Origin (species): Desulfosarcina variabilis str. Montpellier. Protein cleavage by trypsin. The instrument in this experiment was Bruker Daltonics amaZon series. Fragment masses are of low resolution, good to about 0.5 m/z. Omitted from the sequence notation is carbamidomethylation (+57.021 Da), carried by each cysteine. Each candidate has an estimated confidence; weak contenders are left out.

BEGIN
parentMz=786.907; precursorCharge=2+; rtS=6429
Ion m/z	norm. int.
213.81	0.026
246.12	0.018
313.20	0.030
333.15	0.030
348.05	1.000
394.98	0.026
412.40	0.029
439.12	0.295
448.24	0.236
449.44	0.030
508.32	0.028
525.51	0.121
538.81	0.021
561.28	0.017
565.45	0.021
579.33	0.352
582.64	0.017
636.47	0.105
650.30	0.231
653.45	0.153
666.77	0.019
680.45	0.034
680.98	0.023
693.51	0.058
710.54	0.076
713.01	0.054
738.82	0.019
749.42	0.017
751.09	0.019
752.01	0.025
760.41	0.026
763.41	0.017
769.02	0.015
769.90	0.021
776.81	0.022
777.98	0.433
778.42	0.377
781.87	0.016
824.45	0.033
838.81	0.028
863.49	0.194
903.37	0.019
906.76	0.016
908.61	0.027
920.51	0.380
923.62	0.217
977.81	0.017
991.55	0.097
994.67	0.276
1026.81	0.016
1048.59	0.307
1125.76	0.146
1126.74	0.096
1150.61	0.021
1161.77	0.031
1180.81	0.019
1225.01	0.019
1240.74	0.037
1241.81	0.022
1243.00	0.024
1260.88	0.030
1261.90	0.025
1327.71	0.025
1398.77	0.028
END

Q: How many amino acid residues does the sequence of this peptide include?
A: 16 residues.

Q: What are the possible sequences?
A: NVVVLGAGNVAMDSAR
Conf.: confident, 99%

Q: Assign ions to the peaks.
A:
| m/z | ion |
|---|---|
| 333.15 | y3+ |
| 448.24 | y4+ |
| 579.33 | y5+ |
| 650.30 | y6+ |
| 749.42 | y7+ |
| 863.49 | y8+ |
| 920.51 | y9+ |
| 991.55 | y10+ |
| 1048.59 | y11+ |
| 1161.77 | y12+ |
| 680.45 | y14++ |
| 313.20 | b3+ |
| 412.40 | b4+ |
| 525.51 | b5+ |
| 653.45 | b7+ |
| 710.54 | b8+ |
| 824.45 | b9+ |
| 923.62 | b10+ |
| 994.67 | b11+ |
| 1125.76 | b12+ |
| 1240.74 | b13+ |
| 1327.71 | b14+ |
| 1398.77 | b15+ |
| 508.32 | b5-NH3+ |
| 565.45 | b6-NH3+ |
| 636.47 | b7-NH3+ |
| 693.51 | b8-NH3+ |
| 777.98 | precursor-H2O++ |
| 1126.74 | b12+ isotope |
| 1241.81 | b13+ isotope |

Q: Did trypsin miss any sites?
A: None.